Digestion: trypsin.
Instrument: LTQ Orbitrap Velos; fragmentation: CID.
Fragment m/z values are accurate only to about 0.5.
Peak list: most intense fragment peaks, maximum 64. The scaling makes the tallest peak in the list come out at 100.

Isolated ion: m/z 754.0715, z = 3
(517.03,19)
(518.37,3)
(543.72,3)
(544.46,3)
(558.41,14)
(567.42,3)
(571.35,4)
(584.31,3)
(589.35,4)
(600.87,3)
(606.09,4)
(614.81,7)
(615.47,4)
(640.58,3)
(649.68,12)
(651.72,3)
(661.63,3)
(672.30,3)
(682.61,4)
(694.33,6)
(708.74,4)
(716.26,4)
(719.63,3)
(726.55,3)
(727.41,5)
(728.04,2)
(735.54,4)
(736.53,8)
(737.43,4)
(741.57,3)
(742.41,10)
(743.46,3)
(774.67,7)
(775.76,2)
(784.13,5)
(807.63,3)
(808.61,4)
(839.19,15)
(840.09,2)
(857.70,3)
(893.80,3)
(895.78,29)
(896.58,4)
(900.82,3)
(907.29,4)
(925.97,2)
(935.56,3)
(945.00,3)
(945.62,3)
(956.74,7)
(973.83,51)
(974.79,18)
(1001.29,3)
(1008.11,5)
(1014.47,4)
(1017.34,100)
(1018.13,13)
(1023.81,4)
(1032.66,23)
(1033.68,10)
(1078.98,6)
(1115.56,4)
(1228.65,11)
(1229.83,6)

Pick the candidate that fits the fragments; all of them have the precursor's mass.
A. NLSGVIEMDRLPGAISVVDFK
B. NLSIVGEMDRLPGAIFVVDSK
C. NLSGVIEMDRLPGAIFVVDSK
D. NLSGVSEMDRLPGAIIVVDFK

Candidate C, NLSGVIEMDRLPGAIFVVDSK. Counting the matched b and y ions gives 20 for A, 22 for B, 24 for C and 5 for D.

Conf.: 99%
Annotation: 517.03 (y(10)++), 558.41 (b(10)++), 584.31 (b(6)), 649.68 (y(18)+++), 694.33 (y(6)), 839.19 (y(15)++), 895.78 (y(16)++), 935.56 (y(9)), 973.83 (y(18)++), 1017.34 (y(19)++), 1032.66 (y(10)), 1033.68 (y(10) isotope), 1115.56 (b(10)), 1228.65 (b(11)), 1229.83 (b(11) isotope)